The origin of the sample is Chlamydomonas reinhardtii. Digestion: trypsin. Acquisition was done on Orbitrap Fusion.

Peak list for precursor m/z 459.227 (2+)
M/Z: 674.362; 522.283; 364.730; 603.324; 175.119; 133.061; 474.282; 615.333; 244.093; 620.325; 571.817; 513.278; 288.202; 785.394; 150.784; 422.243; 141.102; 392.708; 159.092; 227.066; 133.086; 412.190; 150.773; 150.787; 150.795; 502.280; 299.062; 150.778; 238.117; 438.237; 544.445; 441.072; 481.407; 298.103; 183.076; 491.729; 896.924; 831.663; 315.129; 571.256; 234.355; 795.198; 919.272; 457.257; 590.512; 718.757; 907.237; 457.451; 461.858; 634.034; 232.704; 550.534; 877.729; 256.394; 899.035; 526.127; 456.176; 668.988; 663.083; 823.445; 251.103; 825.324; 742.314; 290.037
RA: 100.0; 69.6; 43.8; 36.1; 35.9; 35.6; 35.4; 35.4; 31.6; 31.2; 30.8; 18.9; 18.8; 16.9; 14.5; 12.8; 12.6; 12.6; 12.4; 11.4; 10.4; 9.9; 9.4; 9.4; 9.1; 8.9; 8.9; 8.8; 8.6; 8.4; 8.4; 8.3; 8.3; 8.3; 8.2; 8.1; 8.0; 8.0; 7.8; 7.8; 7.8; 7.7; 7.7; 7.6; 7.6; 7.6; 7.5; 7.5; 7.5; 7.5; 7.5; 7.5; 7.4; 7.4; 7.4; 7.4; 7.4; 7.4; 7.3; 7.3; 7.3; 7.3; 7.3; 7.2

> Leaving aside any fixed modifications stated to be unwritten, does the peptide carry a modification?
No, none to report.

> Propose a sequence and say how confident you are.
1. DQAEWLR (98%)

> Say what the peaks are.
imm. W (159.09) | y1 (175.12) | b2-NH3 (227.07) | b2 (244.09) | y2 (288.20) | b3-NH3 (298.10) | b3 (315.13) | y6-H2O²⁺ (392.71) | y3-NH3 (457.26) | y3 (474.28) | y4 (603.32) | y5 (674.36) | y6-NH3 (785.39)

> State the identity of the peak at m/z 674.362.
That's y5 at m/z 674.362, in other words the last 5 residues (AEWLR), charge 1+.

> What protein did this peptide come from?
Alpha-1,4 glucan phosphorylase (PHOA, Q2VA40), residues 831 to 837.